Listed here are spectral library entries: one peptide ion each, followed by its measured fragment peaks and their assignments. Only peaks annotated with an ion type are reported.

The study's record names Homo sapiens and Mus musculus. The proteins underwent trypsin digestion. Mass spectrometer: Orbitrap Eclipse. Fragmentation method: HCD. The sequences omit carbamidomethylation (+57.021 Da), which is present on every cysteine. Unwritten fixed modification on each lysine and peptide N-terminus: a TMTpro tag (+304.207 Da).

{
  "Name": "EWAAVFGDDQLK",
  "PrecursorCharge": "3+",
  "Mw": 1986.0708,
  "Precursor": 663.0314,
  "peak_list": [[120.08, 0.45, "immonium F"], [173.06, 0.04, "internal GD"], [177.10, 0.03, "internal FG-CO"], [205.10, 0.05, "internal FG"], [219.15, 0.04, "internal VF-CO"], [231.06, 0.04, "internal DD"], [244.09, 0.08, "internal DQ"], [247.14, 0.02, "internal VF"], [288.08, 0.05, "internal GDD"], [305.21, 0.13, "cleaved tag"], [320.12, 0.09, "internal FGD"], [406.26, 0.05, "a1"], [416.14, 0.02, "internal GDDQ"], [434.26, 0.31, "b1"], [435.15, 0.10, "internal FGDD"], [451.32, 0.95, "y1"], [564.40, 0.34, "y2"], [592.34, 0.06, "a2"], [620.34, 0.25, "b2"], [675.44, 0.09, "y3-NH3"], [691.37, 0.67, "b3"], [692.46, 0.05, "y3"], [734.42, 0.09, "a4"], [762.41, 1.00, "b4"], [807.49, 0.04, "y4"], [833.48, 0.06, "a5"], [861.48, 0.32, "b5"], [979.54, 0.05, "y6"], [1008.55, 0.03, "b6"]]
}
Confidence: near certain, 99%